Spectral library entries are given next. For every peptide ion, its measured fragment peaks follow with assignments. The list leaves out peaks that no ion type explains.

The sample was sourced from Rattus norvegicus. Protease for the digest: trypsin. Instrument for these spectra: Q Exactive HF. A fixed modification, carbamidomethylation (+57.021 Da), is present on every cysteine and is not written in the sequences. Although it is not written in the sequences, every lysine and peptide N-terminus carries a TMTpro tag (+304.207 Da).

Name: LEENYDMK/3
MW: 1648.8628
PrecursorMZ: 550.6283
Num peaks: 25
136.08 100 Y immonium
226.08 5 int(EN-18)
244.09 3 int(EN)
251.10 4 int(YD-28)
279.10 6 int(YD)
305.21 18 intact tag
390.30 9 a1
418.30 42 b1
451.32 77 y1
519.35 5 a2
547.34 45 b2
582.36 49 y2
648.39 8 a3
658.37 3 b3-18
676.38 45 b3
679.38 6 y3-18
697.39 37 y3
762.43 12 a4
772.41 3 b4-18
773.40 6 b4-17
790.43 64 b4
860.45 4 y4
953.49 5 b5
1051.49 7 b6-17
1068.52 10 b6
Conf.: near certain, 99%

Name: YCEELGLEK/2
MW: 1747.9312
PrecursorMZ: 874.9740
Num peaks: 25
136.08 2 Y immonium
305.21 15 intact tag
440.28 6 a1
451.32 24 y1
468.28 11 b1
580.36 9 y2
628.31 5 b2
693.45 5 y3
729.36 2 a3
750.47 19 y4
757.35 8 b3
858.40 4 a4
863.55 11 y5
865.97 4 parent-18(2+)
886.39 22 b4
971.48 3 a5
992.59 5 y6
999.48 15 b5
1056.50 13 b6
1121.64 4 y7
1141.59 3 a7
1169.58 11 b7
1281.67 9 y8
1298.63 13 b8
1748.94 100 parent
Conf.: near certain, 99%

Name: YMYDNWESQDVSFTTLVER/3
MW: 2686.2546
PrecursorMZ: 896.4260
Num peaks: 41
120.08 15 F immonium
136.08 14 Y immonium
159.09 80 W immonium
175.12 20 y1
216.10 10 int(SQ)
244.09 6 int(QD)
287.13 3 y2-17
304.16 9 y2
305.21 7 intact tag
316.13 3 int(WE)
331.12 12 int(SQD)
403.23 10 y3
440.28 6 a1
468.28 21 b1
516.31 7 y4
599.32 31 b2
617.36 11 y5
718.41 26 y6
734.39 4 a3
762.38 25 b3
865.48 31 y7
877.41 47 b4
934.51 4 y8-18
952.51 97 y8
963.46 8 y16(2+)
991.45 100 b5
1051.58 44 y9
1149.53 11 a6
1160.49 10 b6-17
1166.61 46 y10
1177.53 36 b6
1277.64 5 y11-17
1289.55 13 b7-17
1294.66 14 y11
1306.57 26 b7
1363.68 6 y12-18
1381.70 44 y12
1393.61 5 b8
1492.72 5 y13-18
1510.74 13 y13
1619.67 4 b10-17
Conf.: near certain, 99%

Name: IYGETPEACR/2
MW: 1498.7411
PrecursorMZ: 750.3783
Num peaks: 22
158.09 2 y1-17
175.12 8 y1
298.14 2 int(PEA)
305.21 11 intact tag
318.12 3 y2-17
389.16 2 y3-17
390.30 10 a1
406.19 11 y3
418.30 19 b1
581.36 4 b2
615.26 6 y5-17
632.28 9 y5
733.33 12 y6
739.43 2 a4
767.43 10 b4
850.46 2 b5-18
868.47 11 b5
919.39 9 y8
1082.46 27 y9
1094.57 4 b7
1165.61 2 b8
1499.75 100 parent
Conf.: near certain, 99%

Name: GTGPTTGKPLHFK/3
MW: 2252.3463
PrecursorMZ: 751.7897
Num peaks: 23
110.07 11 H immonium
305.21 19 intact tag
362.24 10 b1
451.32 36 y1
463.28 11 b2
520.30 11 b3
598.39 52 y2
718.41 9 b5
735.45 52 y3
819.45 10 b6
945.58 100 y5
1280.78 15 a8
1308.78 81 b8
1434.91 15 y7
1490.92 16 a10
1518.91 29 b10
1535.95 9 y8
1627.98 16 a11
1655.97 36 b11
1734.06 13 y10
1775.04 9 a12
1791.08 16 y11
1803.04 14 b12
Conf.: near certain, 99%